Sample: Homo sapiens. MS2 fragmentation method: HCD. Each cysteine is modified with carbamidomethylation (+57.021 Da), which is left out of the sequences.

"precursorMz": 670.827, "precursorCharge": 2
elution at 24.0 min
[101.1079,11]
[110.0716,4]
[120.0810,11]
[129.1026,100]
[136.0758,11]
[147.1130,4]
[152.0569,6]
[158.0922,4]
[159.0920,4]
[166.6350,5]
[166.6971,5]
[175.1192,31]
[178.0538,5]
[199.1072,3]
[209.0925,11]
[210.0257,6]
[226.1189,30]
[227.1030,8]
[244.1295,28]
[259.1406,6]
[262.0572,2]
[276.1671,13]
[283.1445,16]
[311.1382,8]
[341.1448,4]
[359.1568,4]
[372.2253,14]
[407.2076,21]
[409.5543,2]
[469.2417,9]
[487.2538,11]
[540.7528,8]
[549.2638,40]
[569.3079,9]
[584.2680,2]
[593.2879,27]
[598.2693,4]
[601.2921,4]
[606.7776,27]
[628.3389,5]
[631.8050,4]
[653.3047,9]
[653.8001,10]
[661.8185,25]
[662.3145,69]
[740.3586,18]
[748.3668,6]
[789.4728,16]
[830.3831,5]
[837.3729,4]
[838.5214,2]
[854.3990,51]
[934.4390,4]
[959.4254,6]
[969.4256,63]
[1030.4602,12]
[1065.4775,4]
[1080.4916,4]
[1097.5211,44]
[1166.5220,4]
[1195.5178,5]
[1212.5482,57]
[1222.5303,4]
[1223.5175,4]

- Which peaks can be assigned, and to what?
  175.1192 y1 +R | 276.1671 y2 +T | 407.2076 y3 +M | 593.2879 y4 +W | 740.3586 y5 +F | 854.3990 y6 +N | 969.4256 y7 +D | 1097.5211 y8 +K | 549.2638 y8^2 | 1212.5482 y9 +D | 606.7776 y9^2 | 244.1295 b2 +KD | 372.2253 b3 +K | 487.2538 b4 +D | 601.2921 b5 +N | 748.3668 b6 +F | 934.4390 b7 +W | 1065.4775 b8 +M | 1166.5220 b9 +T | 158.0922 y1-NH3 | 259.1406 y2-NH3 | 837.3729 y6-NH3 | 1080.4916 y8-NH3 | 540.7528 y8-NH3^2 | 1195.5178 y9-NH3 | 598.2693 y9-NH3^2 | 226.1189 b2-H2O | 227.1030 b2-NH3 | 469.2417 b4-H2O | 584.2680 b5-NH3 | 101.1079 a1 | 661.8185 precursor-H2O^2 | 662.3145 precursor-NH3^2 | 359.1568 DKD internal | 120.0810 imm(F) | 159.0920 imm(W)

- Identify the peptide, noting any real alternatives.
  - KDKDNFWMTR 99%

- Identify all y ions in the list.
  y1, y2, y3, y4, y5, y6, y7, y8 and y9.